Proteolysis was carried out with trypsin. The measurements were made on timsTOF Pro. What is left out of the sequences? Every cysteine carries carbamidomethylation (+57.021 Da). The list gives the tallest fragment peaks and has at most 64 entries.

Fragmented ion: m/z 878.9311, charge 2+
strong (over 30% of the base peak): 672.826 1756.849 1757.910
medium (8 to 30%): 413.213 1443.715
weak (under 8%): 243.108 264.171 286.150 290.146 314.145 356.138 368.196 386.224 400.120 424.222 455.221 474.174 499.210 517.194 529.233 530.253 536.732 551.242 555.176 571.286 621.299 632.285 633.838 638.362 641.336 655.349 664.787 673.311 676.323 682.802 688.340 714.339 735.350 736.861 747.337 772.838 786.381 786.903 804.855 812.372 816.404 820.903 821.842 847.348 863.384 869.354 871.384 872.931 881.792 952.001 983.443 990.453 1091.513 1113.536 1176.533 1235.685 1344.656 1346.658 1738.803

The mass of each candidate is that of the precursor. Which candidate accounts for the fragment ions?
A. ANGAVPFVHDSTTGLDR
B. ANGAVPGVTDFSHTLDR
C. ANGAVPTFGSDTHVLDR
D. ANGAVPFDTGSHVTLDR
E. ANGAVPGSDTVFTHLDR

The answer is B. Matched b and y ions by option: 8 for A, 11 for B, 8 for C, 8 for D and 9 for E.

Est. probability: 0.99
Peaks accounted for: 243.108 b3; 286.150 a4; 290.146 y2; 314.145 b4; 413.213 b5; 641.336 y5; 672.826 y12 2+; 786.381 y15 2+; 990.453 y8; 1091.513 y9; 1344.656 y12; 1443.715 y13; 1756.849 precursor